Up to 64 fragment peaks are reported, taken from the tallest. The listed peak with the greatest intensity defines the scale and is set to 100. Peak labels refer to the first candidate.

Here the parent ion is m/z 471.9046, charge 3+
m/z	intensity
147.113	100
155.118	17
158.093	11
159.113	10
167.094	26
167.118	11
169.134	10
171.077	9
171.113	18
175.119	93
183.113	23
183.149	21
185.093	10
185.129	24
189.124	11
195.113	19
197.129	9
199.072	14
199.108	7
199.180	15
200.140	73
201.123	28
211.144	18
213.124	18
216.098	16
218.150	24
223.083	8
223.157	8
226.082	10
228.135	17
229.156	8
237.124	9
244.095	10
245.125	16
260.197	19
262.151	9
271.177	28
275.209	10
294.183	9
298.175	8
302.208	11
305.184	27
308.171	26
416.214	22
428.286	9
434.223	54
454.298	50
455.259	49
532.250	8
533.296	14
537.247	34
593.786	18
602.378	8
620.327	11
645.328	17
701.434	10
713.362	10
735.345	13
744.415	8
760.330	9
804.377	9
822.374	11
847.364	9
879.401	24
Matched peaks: 147.113 y1, 218.150 y2, 305.184 y3, 434.223 y4, 533.296 y5, 620.327 y6, 735.345 y7, 822.374 y8, 879.401 y9, 537.247 y10²⁺, 593.786 y11²⁺, 228.135 b2, 201.123 y2-NH3, 416.214 y4-H2O, 804.377 y8-H2O, 200.140 a2
Putative peptide: NIIH[Carbamidomethyl]GSDSVESAK
Chance of being right: 0.90
Molecular formula: C58H96N18O23
Mass error: +1.7 ppm
Bonds covered: 11 of 12
Neutral mass: 1412.692 Da

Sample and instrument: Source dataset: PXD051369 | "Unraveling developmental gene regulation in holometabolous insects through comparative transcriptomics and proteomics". Taxonomy: Bombyx mori. Sample conditions: material: whole animal; time: egg, freshly laid (white); stage: egg. Cleaved with trypsin. For these measurements the instrument was Orbitrap Exploris 480 and fragmentation was done by HCD.